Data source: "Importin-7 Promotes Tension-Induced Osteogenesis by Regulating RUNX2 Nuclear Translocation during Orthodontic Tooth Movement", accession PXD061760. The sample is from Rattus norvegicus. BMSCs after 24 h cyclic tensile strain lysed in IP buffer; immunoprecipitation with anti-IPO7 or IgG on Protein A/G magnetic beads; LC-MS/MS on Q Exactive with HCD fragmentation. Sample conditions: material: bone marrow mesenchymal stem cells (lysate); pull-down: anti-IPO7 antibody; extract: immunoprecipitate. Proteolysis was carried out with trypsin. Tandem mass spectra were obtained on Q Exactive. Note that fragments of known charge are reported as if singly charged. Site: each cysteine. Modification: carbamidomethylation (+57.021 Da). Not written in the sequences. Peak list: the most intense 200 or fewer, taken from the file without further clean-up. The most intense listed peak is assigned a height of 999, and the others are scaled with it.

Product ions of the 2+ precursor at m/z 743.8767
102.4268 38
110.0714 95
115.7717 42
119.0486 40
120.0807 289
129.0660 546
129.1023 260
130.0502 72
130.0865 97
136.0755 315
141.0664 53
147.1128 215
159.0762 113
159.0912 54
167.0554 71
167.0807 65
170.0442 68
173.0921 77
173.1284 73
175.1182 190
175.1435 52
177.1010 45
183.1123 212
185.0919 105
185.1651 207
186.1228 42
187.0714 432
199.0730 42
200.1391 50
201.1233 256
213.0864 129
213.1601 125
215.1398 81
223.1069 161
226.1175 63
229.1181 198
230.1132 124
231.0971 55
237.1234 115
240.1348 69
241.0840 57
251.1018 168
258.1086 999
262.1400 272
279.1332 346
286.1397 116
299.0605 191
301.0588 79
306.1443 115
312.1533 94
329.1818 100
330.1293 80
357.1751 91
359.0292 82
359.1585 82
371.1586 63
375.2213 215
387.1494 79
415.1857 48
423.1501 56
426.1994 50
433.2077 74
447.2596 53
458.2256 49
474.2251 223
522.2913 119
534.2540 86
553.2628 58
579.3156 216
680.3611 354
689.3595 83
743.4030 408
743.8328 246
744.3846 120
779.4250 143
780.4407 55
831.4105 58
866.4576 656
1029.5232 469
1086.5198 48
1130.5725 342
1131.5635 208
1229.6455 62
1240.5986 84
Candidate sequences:
- AGEVTYSVTGFLDK, 0.99
Elemental formula: C67H103N15O23
Theoretical neutral mass: 1485.7351 Da
Matched intensity: 61%
Bonds covered: 12 of 13
Source protein: Unconventional myosin-Ic (Myo1c, Q63355)
Residues: 529-542
Termini: one end was not made by the enzyme
Explained peaks: 258.1086 is b3 | 866.4576 is y8 | 129.0660 is b2 | 1029.5232 is y9 | 187.0714 is internal GE | 680.3611 is y6 | 1130.5725 is y10 | 136.0755 is imm Y | 120.0807 is imm F | 262.1400 is y2 | 129.1023 is y1-H2O | 201.1233 is internal VT | 579.3156 is y5 | 147.1128 is y1 | 375.2213 is y3 | 183.1123 is internal VT-H2O | 229.1181 is internal EV | 251.1018 is internal YS | 223.1069 is internal YS-CO | 779.4250 is y7 | 230.1132 is a3 | 522.2913 is y4 | 286.1397 is internal GEV | 306.1443 is internal TGF | 159.0762 is internal TG | 329.1818 is a4 | 130.0865 is y1-NH3 | 357.1751 is b4 | 433.2077 is internal GFLD | 173.1284 is internal VT-CO | 1229.6455 is y11 | 141.0664 is internal TG-H2O | 458.2256 is b5